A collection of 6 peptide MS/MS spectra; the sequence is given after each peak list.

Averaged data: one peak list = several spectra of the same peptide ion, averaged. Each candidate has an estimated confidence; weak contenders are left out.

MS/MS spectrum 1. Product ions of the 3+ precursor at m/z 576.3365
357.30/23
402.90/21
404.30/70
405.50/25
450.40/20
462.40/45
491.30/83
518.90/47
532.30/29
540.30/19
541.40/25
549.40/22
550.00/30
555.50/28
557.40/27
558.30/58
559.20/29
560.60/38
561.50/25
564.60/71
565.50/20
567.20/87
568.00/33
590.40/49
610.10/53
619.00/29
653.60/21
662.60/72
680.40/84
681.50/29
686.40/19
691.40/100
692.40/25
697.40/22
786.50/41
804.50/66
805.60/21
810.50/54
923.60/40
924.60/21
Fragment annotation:
b3 357.30
y8²⁺ 402.90
y4 404.30
y9-H2O²⁺ 450.40
b8²⁺ 462.40
y5 491.30
b9²⁺ 518.90
y6 590.40
b11²⁺ 619.00
b12-H2O²⁺ 653.60
b12²⁺ 662.60
b6-NH3 680.40
b6-NH3 iso1 681.50
y7 691.40
y7 iso1 692.40
b6 697.40
y8 804.50
y8 iso1 805.60
b7 810.50
b8 923.60
b8 iso1 924.60
Possible identities:
1. DLKPENLLLTVSGSLK: 99%
PTMs: none

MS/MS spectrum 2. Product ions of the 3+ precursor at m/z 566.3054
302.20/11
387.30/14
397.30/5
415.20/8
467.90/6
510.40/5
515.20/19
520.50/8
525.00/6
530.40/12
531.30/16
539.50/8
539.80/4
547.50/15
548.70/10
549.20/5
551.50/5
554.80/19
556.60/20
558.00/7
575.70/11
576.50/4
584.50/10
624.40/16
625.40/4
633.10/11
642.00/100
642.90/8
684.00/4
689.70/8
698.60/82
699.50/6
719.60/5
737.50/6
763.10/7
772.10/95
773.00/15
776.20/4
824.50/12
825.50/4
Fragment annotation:
b3 302.20
a4 387.30
y3 397.30
b4 415.20
y4 510.40
y13³⁺ 515.20
y9²⁺ 520.50
b5 530.40
y14³⁺ 547.50
y10²⁺ 584.50
y5 624.40
y5 iso1 625.40
y11²⁺ 642.00
y12²⁺ 698.60
y6 737.50
y13²⁺ 772.10
y7 824.50
y7 iso1 825.50
Possible identities:
1. GPFIDQSQSLNIHLK: 99%
PTMs: none

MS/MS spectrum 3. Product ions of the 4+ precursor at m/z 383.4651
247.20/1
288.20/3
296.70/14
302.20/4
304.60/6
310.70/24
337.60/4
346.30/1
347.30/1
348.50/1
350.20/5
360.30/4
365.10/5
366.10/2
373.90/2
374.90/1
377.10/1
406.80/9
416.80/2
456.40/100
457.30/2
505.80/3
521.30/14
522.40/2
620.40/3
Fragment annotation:
y9³⁺ 304.60
b6²⁺ 310.70
y7²⁺ 350.20
b7²⁺ 360.30
y8²⁺ 406.80
y9²⁺ 456.40
y10²⁺ 505.80
b5 521.30
b5 iso1 522.40
b6 620.40
Possible identities:
1. GHINVVVIGHVDSGK: 90%
PTMs: none

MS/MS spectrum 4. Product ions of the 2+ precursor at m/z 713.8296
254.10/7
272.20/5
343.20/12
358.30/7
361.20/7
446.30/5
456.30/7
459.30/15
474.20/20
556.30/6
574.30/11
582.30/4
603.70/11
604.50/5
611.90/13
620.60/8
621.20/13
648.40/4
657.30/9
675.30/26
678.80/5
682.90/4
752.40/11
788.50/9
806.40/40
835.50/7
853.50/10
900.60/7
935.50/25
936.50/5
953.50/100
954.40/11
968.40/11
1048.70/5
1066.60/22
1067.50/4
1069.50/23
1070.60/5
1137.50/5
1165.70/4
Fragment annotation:
b3-H2O 272.20
b4-H2O 343.20
y3 358.30
b4 361.20
a5 446.30
b5-H2O 456.30
y4 459.30
b5 474.20
y5-H2O 556.30
y5 574.30
b6 621.20
y6-H2O 657.30
y6 675.30
b7 752.40
y7-H2O 788.50
y7 806.40
b8-H2O 835.50
b8 853.50
y8-H2O 935.50
y8 953.50
y8 iso1 954.40
b9 968.40
y9-H2O 1048.70
y9 1066.60
y9 iso1 1067.50
b10 1069.50
b10 iso1 1070.60
y10 1137.50
Possible identities:
1. DSSAIFMTDTPNK: 99%
PTMs: none

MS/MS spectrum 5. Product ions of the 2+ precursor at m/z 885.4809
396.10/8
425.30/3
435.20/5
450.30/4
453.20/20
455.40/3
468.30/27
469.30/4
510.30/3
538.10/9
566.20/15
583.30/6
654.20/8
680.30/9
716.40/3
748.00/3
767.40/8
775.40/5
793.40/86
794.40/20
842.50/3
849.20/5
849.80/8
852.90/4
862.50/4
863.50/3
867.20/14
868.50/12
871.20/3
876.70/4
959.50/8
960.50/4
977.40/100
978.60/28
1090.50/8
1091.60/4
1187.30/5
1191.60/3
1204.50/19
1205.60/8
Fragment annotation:
b5 396.10
a6 425.30
b6-H2O 435.20
y4-H2O 450.30
b6 453.20
y4 468.30
y4 iso1 469.30
a7 538.10
b7 566.20
y5 583.30
y6 654.20
b8 680.30
y14²⁺ 716.40
y7 767.40
b9-H2O 775.40
b9 793.40
b9 iso1 794.40
y9-H2O 959.50
y9 977.40
y9 iso1 978.60
y10 1090.50
y10 iso1 1091.60
y11 1204.50
y11 iso1 1205.60
Possible identities:
1. E[Glu->pyro-Glu]GGLGGINIPLLADPSHK: 99%
PTMs: cyclisation to pyroglutamate on E1

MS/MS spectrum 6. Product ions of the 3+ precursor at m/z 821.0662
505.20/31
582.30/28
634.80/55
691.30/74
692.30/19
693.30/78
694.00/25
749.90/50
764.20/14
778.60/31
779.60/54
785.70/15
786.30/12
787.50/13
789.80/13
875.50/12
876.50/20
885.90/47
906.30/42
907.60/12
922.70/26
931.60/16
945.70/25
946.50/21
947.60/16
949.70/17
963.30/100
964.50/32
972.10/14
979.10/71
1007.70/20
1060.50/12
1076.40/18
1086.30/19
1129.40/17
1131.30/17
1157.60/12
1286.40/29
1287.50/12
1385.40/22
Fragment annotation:
y5 505.20
b6-H2O 582.30
b13-H2O²⁺ 634.80
y6 691.30
y6 iso1 692.30
b14²⁺ 693.30
b15²⁺ 749.90
b16²⁺ 778.60
b18²⁺ 885.90
y8 906.30
y18²⁺ 931.60
y9 963.30
y19-H2O²⁺ 972.10
b19²⁺ 979.10
b20²⁺ 1007.70
y10 1076.40
b11 1086.30
b22²⁺ 1129.40
b13 1286.40
b13 iso1 1287.50
b14 1385.40
Possible identities:
1. ETGVNVSNDGITVVLGSQWGDEGK: 90%
PTMs: none

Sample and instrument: Origin (species): Schizosaccharomyces pombe. Fragmentation: CID. Low-resolution MS/MS; allow 0.5 m/z on fragment masses.